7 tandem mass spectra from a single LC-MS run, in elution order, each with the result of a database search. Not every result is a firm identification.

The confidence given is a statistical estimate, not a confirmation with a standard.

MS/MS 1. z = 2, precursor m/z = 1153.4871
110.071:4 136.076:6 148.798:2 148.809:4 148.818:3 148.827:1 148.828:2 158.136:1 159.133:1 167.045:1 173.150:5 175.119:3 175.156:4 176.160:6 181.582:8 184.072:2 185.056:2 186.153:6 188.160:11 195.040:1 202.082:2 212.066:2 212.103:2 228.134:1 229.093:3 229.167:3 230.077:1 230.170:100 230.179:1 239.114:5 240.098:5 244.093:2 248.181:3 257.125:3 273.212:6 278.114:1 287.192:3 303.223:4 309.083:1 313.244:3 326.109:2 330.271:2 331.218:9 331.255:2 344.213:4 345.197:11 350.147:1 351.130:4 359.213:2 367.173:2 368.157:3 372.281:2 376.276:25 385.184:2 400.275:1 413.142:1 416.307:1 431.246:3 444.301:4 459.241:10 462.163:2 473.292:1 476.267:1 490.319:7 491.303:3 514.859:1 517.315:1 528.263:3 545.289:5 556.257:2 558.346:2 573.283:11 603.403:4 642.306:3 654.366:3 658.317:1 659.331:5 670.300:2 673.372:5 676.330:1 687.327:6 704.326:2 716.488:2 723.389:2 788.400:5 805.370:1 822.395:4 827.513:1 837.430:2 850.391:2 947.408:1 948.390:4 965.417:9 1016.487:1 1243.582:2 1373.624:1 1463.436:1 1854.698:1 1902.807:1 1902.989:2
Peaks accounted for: y1 +K[TMT6plex] = 376.276, y2 +D = 491.303, y3 +Y = 654.366, b1 +[TMT6plex]-D = 345.197, b2 +N = 459.241, b3 +N = 573.283, b4 +N = 687.327, b5 +Y = 850.391, b6 +D = 965.417, y2-H2O = 473.292, y4-H3PO4 = 723.389, y5-H3PO4 = 837.430, y8-H3PO4 = 1243.582, b3-NH3 = 556.257, b4-NH3 = 670.300, b6-H2O = 947.408, b6-NH3 = 948.390, a2 = 431.246, a3 = 545.289, a4 = 659.331, a5 = 822.395, imm Y = 136.076, intact tag = 230.170
Proposed peptides:
* [TMT6plex]-DNNNYDYNENS[Phospho]YDK[TMT6plex] (prob. 98%)
Protein: Uncharacterized protein (PF3D7_0824800, Q8IB82)

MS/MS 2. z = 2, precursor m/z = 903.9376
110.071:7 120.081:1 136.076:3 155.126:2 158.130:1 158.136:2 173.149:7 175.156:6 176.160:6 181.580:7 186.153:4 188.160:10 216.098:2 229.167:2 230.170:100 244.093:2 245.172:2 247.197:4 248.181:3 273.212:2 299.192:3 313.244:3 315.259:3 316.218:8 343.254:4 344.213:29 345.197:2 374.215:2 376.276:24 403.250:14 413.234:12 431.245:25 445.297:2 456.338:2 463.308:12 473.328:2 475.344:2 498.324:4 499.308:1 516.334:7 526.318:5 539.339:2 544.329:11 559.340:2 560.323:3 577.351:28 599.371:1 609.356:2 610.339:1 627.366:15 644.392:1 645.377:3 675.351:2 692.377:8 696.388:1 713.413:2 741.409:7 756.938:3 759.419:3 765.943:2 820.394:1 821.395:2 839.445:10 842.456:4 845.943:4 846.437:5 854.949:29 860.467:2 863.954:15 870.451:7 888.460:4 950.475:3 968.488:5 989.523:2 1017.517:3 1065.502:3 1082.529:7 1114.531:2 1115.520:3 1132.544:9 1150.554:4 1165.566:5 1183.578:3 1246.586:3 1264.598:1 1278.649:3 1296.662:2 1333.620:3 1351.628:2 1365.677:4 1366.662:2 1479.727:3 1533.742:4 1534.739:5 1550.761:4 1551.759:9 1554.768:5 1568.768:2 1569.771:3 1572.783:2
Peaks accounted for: y1 +K[TMT6plex] = 376.276, y2 +S = 463.308, y3 +N = 577.351, y4 +D = 692.377, y5 +F = 839.445, y6 +E = 968.488, y7 +N = 1082.529, b1 +[TMT6plex]-N = 344.213, b2 +S = 431.245, b3 +L = 544.329, y2-H2O = 445.297, y3-H2O = 559.340, y3-NH3 = 560.323, y4-NH3 = 675.351, y6-H2O = 950.475, y7-NH3 = 1065.502, y8-H3PO4 = 1165.566, y9-H3PO4 = 1278.649, y10-H3PO4 = 1365.677, b2-H2O = 413.234, b3-H2O = 526.318, b4-H3PO4 = 627.366, b5-H3PO4 = 741.409, b6-H3PO4 = 870.451, b7-H3PO4 = 1017.517, b8-H3PO4 = 1132.544, b9-H3PO4 = 1246.586, b10-H3PO4 = 1333.620, a1 = 316.218, a2 = 403.250, a3 = 516.334, precursor-H3PO4++ = 854.949, int NE-CO = 216.098, int NE = 244.093, imm F = 120.081, intact tag = 230.170
Proposed peptides:
* [TMT6plex]-NSLT[Phospho]NEFDNSK[TMT6plex] (prob. 95%)
Protein: Uncharacterized protein (PF3D7_1366300, A0A5K1K933)

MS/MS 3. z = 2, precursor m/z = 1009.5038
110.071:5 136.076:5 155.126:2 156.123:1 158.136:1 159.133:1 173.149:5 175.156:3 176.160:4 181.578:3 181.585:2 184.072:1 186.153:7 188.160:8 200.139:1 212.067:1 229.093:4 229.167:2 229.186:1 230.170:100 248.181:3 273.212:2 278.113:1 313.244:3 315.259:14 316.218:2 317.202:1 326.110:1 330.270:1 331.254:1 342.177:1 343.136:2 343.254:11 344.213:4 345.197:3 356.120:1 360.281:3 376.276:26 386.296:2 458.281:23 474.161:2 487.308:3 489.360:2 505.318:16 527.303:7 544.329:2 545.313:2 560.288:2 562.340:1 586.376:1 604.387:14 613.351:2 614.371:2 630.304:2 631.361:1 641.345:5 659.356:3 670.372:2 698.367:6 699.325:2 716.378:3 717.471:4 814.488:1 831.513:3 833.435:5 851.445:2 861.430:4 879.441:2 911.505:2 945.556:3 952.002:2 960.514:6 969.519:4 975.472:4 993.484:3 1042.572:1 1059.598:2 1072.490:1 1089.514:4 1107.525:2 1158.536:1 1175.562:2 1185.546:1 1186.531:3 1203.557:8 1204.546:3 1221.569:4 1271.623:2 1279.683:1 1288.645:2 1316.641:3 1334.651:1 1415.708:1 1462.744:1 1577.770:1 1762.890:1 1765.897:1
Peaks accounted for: y1 +K[TMT6plex] = 376.276, y2 +E = 505.318, y3 +V = 604.387, y4 +I = 717.471, y5 +N = 831.513, y6 +N = 945.556, y7 +N = 1059.598, y9 +GY = 1279.683, b1 +[TMT6plex]-I = 343.254, b2 +D = 458.281, y2-H2O = 487.308, y3-H2O = 586.376, y5-NH3 = 814.488, y7-NH3 = 1042.572, y11-H3PO4 = 1462.744, y12-H3PO4 = 1577.770, b3-H3PO4 = 527.303, b4-H3PO4 = 641.345, b5-H3PO4 = 698.367, b6-H3PO4 = 861.430, b7-H3PO4 = 975.472, b8-H3PO4 = 1089.514, b9-H3PO4 = 1203.557, b10-H3PO4 = 1316.641, b11-H3PO4 = 1415.708, a1 = 315.259, precursor-H3PO4++ = 960.514, int NN = 229.093, int YN = 278.113, int NNI = 342.177, int NNN = 343.136, imm Y = 136.076, intact tag = 230.170
Proposed peptides:
* [TMT6plex]-IDS[Phospho]NGYNNNIVEK[TMT6plex] (prob. 99%)
Protein: Phosphoinositide phospholipase C (PF3D7_1013500, Q8IJR0)

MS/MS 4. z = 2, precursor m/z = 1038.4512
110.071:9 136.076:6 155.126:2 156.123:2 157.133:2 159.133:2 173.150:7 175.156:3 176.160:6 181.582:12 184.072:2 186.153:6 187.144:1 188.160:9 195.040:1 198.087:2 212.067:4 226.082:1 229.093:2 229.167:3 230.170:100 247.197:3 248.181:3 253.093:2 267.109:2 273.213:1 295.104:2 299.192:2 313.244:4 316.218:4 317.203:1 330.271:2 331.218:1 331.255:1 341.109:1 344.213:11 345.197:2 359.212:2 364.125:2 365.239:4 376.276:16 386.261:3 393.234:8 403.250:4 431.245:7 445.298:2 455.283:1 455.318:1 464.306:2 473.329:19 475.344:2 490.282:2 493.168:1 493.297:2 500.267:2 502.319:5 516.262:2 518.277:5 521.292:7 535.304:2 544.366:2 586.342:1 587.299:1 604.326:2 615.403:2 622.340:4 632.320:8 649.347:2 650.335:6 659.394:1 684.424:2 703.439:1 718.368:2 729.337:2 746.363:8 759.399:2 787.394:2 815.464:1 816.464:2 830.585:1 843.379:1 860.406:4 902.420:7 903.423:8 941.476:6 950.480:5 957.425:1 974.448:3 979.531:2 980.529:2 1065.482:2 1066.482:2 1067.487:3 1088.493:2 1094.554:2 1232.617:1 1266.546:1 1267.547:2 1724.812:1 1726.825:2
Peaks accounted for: y1 +K[TMT6plex] = 376.276, b1 +[TMT6plex]-Y = 393.234, b2 +Q = 521.292, b3 +E = 650.335, b4 +H = 787.394, b5 +D = 902.420, b6 +Y = 1065.482, y2-H3PO4 = 445.298, y3-H3PO4 = 502.319, y4-H3PO4 = 615.403, b3-H2O = 632.320, a1 = 365.239, a2 = 493.297, a3 = 622.340, a4 = 759.399, imm H = 110.071, imm Y = 136.076, intact tag = 230.170, b6 isotope = 1066.482, b6 2nd isotope = 1067.487
Proposed peptides:
* [TMT6plex]-YQEHDYMS[Phospho]IGS[Phospho]K[TMT6plex] (prob. 75%)
* [TMT6plex]-YQEHDY[Phospho]MSIGS[Phospho]K[TMT6plex] (prob. 20%)
Protein: Uncharacterized protein (PF3D7_0411300, Q9U0H5)

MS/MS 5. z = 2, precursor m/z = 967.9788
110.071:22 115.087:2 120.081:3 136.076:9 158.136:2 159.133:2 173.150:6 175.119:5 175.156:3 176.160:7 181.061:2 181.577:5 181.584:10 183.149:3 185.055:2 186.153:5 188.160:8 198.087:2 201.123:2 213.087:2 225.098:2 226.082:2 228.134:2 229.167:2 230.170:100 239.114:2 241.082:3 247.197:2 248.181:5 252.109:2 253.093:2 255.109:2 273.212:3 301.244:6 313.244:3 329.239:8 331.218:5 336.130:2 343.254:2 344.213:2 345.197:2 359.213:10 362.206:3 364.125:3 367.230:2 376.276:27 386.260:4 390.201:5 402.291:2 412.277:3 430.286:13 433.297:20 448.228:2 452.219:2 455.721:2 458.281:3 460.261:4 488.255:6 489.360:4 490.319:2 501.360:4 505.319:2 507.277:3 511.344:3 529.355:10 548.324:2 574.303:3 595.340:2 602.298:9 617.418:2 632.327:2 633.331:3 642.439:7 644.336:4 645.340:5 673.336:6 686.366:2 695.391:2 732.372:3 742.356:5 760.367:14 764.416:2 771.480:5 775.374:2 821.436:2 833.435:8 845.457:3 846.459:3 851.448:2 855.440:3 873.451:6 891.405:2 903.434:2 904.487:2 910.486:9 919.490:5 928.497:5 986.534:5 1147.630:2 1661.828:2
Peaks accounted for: y1 +K[TMT6plex] = 376.276, y2 +G = 433.297, y3 +D = 548.324, y4 +F = 695.391, b1 +[TMT6plex]-E = 359.213, b2 +E = 488.255, b3 +N = 602.298, b4 +A = 673.336, b5 +S = 760.367, b6 +I = 873.451, b7 +I = 986.534, y5-H3PO4 = 764.416, y6-H3PO4 = 851.448, b5-H2O = 742.356, b6-H2O = 855.440, a1 = 331.218, a2 = 460.261, a3 = 574.303, a4 = 645.340, a5 = 732.372, a6 = 845.457, imm F = 120.081, intact tag = 230.170, a6 isotope = 846.459
Proposed peptides:
* [TMT6plex]-EENASIISS[Phospho]FDGK[TMT6plex] (prob. 70%)
* [TMT6plex]-EENASIIS[Phospho]SFDGK[TMT6plex] (prob. 25%)
Protein: Uncharacterized protein (PF3D7_1320700, Q8IEA7)

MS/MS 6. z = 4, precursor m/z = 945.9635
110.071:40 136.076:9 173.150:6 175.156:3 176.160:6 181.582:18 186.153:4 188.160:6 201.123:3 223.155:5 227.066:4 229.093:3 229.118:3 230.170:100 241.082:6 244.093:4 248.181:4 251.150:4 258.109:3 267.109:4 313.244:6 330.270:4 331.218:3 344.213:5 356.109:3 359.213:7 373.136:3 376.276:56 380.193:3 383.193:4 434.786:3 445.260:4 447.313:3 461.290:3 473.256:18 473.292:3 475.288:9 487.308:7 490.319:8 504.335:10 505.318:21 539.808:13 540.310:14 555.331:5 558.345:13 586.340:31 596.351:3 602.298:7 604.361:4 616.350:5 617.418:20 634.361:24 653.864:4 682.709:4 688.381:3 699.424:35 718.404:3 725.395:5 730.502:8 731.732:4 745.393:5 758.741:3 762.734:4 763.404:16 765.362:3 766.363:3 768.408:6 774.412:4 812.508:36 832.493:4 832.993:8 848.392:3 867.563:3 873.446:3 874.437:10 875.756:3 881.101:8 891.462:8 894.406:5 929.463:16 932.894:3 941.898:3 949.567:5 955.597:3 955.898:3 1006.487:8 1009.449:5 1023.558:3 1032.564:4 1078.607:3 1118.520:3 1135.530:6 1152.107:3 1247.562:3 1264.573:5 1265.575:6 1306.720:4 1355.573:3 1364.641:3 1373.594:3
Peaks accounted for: y1 +K[TMT6plex] = 376.276, y2 +E = 505.318, y3 +E = 634.361, y4 +E = 763.404, y5 +Q = 891.462, y6 +D = 1006.487, y7 +E = 1135.530, y8 +E = 1264.573, b1 +[TMT6plex]-E = 359.213, b2 +N = 473.256, b3 +I = 586.340, b4 +I = 699.424, b5 +L = 812.508, b6 +H = 949.567, b6++ = 475.288, b7 +E = 1078.607, b7++ = 539.808, b8++ +I = 596.351, b9 +D = 1306.720, b9++ = 653.864, b10++ +K[TMT6plex] = 832.493, b10+++ = 555.331, y2-H2O = 487.308, y3-H2O = 616.350, y4-H2O = 745.393, y5-H2O = 873.446, y5-NH3 = 874.437, a1 = 331.218, a2 = 445.260, a3 = 558.345, int ID-CO = 201.123, int LH-CO = 223.155, int ID = 229.118, int EN = 244.093, int LH = 251.150, int QE = 258.109, int HE = 267.109, int EDQ = 373.136, int LHE = 380.193, int DK[TMT6plex] = 473.292, imm H = 110.071, intact tag = 230.170, b7++ isotope = 540.310, y8 isotope = 1265.575
Proposed peptides:
* [TMT6plex]-ENIILHEIDK[TMT6plex]SS[Phospho]ENQEVEEDQEEEK[TMT6plex] (prob. 50%)
* [TMT6plex]-ENIILHEIDK[TMT6plex]S[Phospho]SENQEVEEDQEEEK[TMT6plex] (prob. 50%)
Protein: WD repeat-containing protein, putative (PF3D7_1231900, Q8I5A2)

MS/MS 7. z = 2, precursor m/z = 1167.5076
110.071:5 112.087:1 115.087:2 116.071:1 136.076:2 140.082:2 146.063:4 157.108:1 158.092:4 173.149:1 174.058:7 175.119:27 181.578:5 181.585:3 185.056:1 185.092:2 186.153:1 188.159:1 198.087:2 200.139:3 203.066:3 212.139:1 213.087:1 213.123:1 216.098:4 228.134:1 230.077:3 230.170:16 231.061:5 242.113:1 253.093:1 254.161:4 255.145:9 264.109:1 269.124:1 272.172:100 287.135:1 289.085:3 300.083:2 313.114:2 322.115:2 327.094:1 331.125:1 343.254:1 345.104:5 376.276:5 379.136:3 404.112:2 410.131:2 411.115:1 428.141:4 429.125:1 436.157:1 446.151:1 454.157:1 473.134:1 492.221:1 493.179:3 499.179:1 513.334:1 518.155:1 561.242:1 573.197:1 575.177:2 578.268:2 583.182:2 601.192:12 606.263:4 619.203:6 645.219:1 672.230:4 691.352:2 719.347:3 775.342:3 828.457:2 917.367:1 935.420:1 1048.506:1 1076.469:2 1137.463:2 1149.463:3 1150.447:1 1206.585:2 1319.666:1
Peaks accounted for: y1 +R = 175.119, y2 +P = 272.172, y7 = 828.457, b1 +[Acetyl]-M = 174.058, b2 +D = 289.085, b3 +D = 404.112, b4 +N = 518.155, b5 +T = 619.203, b8 +ANI = 917.367, y1-H2O = 157.108, y1-NH3 = 158.092, y2-H2O = 254.161, y2-NH3 = 255.145, y11-H3PO4 = 1206.585, y12-H3PO4 = 1319.666, b5-H2O = 601.192, b6-H2O = 672.230, a1 = 146.063, int DP-CO = 185.092, int NT-H2O = 198.087, int NI-CO = 200.139, int DD-CO = 203.066, int DP = 213.087, int NT = 216.098, int NI = 228.134, int DN = 230.077, int DD = 231.061, int HD = 253.093, int NTA-H2O = 269.124, int NTA = 287.135, int DNT-H2O = 313.114, int DNT = 331.125, int DDN = 345.104, int DDNT = 446.151, imm H = 110.071, imm R-NH3 = 112.087
Proposed peptides:
* [Acetyl]-MDDNTANIIGS[Phospho]HDNILTDPR (prob. 95%)
Protein: 26S proteasome regulatory subunit p55, putative (PF3D7_1017900, Q8IJM0)

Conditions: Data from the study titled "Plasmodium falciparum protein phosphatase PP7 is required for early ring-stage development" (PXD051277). Sample: Plasmodium falciparum 3D7. The sample: strain: 3D7 DiCre PP7-HA:loxP; material: schizonts (saponin-lysed parasite pellet); medium: RPMI 1640 with Albumax II in human erythrocytes; extract: SMOAC phosphopeptide enrichment, basic reversed-phase fractionation; tmt channels: vehicle (DMSO) vs rapamycin-induced PP7 disruption, 5 each; fraction: fraction 4. Protease: trypsin. Precursors were fragmented using HCD; instrument: Orbitrap Eclipse.